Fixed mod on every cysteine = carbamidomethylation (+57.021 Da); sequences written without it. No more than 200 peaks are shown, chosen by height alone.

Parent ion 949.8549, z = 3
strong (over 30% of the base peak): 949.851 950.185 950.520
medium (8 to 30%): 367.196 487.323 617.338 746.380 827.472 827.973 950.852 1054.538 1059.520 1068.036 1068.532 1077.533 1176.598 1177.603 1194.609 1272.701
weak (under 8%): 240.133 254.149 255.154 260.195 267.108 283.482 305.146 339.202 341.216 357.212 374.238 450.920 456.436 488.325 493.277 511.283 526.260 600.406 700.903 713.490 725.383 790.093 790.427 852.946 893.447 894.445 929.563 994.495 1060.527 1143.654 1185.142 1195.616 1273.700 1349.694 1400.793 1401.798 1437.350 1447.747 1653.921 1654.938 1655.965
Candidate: ID[-18.0106]GVLHEFTTVPGVKEDVTDIILNLK
Reliability: 0.85
Next best: none
Mods: dehydration on D2; Molecular formula: C130H211N31O40; Monoisotopic mass: 2846.5430 Da; Error: -0.0 ppm; Intensity explained: 90%; Bond coverage: 15 of 25; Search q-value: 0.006; Source protein: DNA-directed RNA polymerase subunit alpha (rpoA, A0QSL8); Species: Mycolicibacterium smegmatis; Observed mass: 2846.543 Da; Stretches of unproven order: I1-V4, L5-H6, T10-V11, P12-V14, D17-V18, T19-D20, L25-K26
Annotated peaks:
mz,ion
240.13,a3
254.15,int(VPG)
260.20,y2
267.11,int(HE)
339.20,a4
341.22,int(ILN)
357.21,y3-17
367.20,b4
374.24,y3
487.32,y4
488.33,y4 M+1
511.28,int(PGVKE)
600.41,y5
617.34,b6
700.90,y12^2
713.49,y6
746.38,b7
827.47,y15^2
827.97,y15^2 M+1
852.95,b16^2
893.45,b8
894.45,b8 M+1
929.56,y8
949.85,precursor^3
950.19,precursor^3 M+1
950.52,precursor^3 M+2
950.85,precursor^3 M+3
994.50,b9
1059.52,b20-17^2
1068.04,b20^2
1068.53,b20^2 M+1
1077.53,b10-18
1143.65,y10
1176.60,b11-18
1177.60,b11-18 M+1
1194.61,b11
1195.62,b11 M+1
1272.70,y11
1273.70,y11 M+1
1400.79,y12
1401.80,y12 M+1
1447.75,b14
1653.92,y15
1654.94,y15 M+1

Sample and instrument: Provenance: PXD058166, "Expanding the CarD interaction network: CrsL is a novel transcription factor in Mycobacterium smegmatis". Species sampled: Mycolicibacterium smegmatis. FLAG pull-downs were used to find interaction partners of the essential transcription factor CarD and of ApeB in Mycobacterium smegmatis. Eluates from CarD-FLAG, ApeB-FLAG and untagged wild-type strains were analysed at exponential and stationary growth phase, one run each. Proteins were subjected to digestion with trypsin. Acquisition: HCD on Orbitrap Fusion Lumos.